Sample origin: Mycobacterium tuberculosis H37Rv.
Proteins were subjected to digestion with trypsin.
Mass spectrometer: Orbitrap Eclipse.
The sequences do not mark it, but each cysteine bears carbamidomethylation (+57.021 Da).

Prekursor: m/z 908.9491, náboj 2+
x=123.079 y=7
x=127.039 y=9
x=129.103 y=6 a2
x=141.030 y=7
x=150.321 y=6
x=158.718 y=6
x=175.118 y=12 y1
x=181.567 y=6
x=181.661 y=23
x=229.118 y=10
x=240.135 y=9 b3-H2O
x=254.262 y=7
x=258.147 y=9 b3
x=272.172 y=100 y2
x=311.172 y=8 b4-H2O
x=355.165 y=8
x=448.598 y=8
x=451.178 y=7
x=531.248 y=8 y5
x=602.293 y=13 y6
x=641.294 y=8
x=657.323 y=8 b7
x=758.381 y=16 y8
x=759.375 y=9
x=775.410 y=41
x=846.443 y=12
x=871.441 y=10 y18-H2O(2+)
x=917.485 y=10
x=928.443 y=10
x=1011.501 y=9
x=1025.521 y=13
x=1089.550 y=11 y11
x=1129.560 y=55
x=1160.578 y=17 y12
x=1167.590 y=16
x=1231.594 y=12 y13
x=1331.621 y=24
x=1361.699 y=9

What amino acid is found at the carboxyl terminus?
Arginine, written R.

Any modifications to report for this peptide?
Yes, namely oxidation on M10.

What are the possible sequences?
GVTAQEAAAM[+15.9949]IGVASGDPR
Est. probability: 0.99

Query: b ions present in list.
b3 and b7.